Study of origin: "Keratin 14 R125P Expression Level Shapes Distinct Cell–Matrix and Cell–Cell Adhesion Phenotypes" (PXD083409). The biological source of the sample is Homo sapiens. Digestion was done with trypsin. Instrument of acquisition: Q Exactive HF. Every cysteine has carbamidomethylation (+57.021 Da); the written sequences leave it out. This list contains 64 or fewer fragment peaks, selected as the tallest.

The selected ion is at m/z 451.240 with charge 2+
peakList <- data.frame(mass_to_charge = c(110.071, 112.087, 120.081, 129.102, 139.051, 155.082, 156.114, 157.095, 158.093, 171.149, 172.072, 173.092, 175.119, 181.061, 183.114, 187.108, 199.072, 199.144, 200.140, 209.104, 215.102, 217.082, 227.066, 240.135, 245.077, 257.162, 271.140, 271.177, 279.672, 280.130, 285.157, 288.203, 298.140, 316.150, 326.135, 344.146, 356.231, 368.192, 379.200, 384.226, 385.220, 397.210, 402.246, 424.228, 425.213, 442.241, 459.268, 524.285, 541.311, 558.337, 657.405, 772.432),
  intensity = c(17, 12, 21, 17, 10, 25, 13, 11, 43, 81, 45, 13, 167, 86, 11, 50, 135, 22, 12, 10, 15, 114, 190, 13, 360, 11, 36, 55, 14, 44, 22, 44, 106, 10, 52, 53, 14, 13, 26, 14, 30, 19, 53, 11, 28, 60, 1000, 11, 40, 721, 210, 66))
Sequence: EDVVGNLR
Estimated confidence: 99%
Could also be: none
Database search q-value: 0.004 | Protein's organism: Homo sapiens | Neutral mass: 900.465 Da
Fragment matches: 459.27 y4+, 558.34 y5+, 245.08 b2+, 657.41 y6+, 227.07 b2-H2O+, 175.12 y1+, 217.08 a2+, 171.15 int. VV-CO, 772.43 y7+, 442.24 precursor-H2O++, 271.18 y2-NH3+, 402.25 y3+, 344.15 b3+, 326.14 b3-H2O+, 187.11 int. DV-CO, 172.07 int. GN, 288.20 y2+, 158.09 y1-NH3+, 541.31 y5-NH3+, 271.14 int. VGN, 385.22 y3-NH3+, 285.16 int. GNL, 199.14 int. VV, 215.10 int. DV, 279.67 y5++, 384.23 int. VGNL, 112.09 imm(R-NH3), 316.15 a3+